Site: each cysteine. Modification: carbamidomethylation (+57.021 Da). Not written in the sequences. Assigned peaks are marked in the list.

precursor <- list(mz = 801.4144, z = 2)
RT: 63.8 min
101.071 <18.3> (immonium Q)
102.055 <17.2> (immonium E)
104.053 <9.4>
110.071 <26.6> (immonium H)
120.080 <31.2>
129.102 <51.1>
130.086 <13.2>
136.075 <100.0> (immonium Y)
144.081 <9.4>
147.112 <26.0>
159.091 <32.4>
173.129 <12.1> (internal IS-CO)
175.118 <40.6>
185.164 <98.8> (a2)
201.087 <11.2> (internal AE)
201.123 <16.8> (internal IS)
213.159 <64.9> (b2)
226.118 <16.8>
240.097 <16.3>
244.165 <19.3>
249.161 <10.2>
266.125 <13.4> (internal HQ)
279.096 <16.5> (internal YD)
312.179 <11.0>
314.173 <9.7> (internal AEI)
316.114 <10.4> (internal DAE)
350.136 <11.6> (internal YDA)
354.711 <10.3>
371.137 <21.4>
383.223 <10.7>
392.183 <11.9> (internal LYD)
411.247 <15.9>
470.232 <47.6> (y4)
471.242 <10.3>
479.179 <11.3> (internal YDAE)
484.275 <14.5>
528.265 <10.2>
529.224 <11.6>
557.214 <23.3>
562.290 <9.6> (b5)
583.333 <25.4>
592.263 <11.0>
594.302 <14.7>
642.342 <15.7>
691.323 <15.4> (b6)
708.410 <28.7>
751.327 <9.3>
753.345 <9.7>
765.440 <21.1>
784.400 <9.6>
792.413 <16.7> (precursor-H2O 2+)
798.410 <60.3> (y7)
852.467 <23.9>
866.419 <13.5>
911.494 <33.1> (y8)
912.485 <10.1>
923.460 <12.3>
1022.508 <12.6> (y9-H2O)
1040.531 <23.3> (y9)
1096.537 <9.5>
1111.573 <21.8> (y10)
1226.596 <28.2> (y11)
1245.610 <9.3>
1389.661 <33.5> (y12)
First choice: VLYDAEISQIHQSV (99%)
PTMs: none; Chemical formula: C71H112N18O24; Precursor error: +2.8 ppm; Explained intensity: 54%; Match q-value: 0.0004; Neutral mass: 1600.814 Da; Peptide ends: one end was not made by the enzyme; Residues the ladder does not order: V1-L2, S8-I10, H11-V14

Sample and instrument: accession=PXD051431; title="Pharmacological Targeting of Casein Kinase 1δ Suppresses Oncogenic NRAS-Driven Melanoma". The sample comes from Homo sapiens. Sample conditions: material: cells; treatment: bait: FLAG-S-USP46; extract: tandem affinity purification (anti-FLAG then S-protein). Enzyme: trypsin. Instrument: Q Exactive (fragmentation by HCD).